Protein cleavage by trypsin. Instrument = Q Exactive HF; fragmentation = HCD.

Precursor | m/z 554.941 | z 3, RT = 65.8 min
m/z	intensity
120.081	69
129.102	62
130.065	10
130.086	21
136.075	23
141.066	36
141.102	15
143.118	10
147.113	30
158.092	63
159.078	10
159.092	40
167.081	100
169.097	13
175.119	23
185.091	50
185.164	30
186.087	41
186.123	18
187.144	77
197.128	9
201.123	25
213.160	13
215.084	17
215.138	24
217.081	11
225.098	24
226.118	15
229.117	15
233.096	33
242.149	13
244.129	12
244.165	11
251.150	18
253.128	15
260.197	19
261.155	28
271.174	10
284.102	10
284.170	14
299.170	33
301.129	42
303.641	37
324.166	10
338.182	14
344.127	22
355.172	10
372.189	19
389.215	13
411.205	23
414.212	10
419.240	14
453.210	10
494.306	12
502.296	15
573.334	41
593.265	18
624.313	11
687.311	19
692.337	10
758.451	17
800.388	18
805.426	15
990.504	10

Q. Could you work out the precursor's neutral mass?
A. In daltons, 1661.801, from (m/z − 1.00728) × 3.

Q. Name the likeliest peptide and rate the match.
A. EMTLDEWK[Carbamidomethyl]AIQNK
Certainty: high

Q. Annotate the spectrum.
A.
mz,ion
147.113,y1
261.155,y2
389.215,y3
502.296,y4
573.334,y5
758.451,y6
129.102,y1-H2O
130.086,y1-NH3
244.129,y2-NH3
372.189,y3-NH3
344.127,b3-H2O
233.096,a2
159.092,Imm-W

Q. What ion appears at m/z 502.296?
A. m/z 502.296 corresponds to y4, i.e. the last 4 residues (IQNK), charge 1+.

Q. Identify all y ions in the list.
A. y1, y2, y3, y4, y5 and y6.

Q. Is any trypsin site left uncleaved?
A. No missed sites.